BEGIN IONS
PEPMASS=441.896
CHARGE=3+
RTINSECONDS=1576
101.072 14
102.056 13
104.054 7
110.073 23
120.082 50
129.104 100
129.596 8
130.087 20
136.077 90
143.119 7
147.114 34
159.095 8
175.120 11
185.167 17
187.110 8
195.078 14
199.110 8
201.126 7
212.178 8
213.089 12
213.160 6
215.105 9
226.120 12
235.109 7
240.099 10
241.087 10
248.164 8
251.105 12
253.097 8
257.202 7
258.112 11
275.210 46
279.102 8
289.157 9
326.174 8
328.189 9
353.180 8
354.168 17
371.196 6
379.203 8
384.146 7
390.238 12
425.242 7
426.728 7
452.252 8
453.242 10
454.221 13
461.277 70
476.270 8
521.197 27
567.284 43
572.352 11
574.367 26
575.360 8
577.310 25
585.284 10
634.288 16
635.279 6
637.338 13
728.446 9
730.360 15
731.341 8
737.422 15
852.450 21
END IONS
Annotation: 147.11 = y1, 248.16 = y2, 379.20 = y3, 577.31 = y5, 289.16 = y5^2, 253.10 = b2, 521.20 = b4, 634.29 = b5, 129.10 = y1-H2O, 130.09 = y1-NH3, 104.05 = immonium M, 110.07 = immonium H
What it could be:
1. DHMHLIPTMTK	99%
Calculated monoisotopic mass: 1322.6475 Da; Share of listed intensity explained: 26%; Bonds covered: 7 of 10; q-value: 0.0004; Protein match: Protein FAM136A (FAM136A, Q96C01); Taxon: Homo sapiens; Specificity: one end was not made by the enzyme

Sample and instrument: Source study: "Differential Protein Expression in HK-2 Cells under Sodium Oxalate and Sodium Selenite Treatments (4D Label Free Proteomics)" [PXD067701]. Material from Homo sapiens was analysed. Experimental condition: strain: HK-2; material: cells. The peptides result from digestion with trypsin. Setup: Q Exactive, HCD.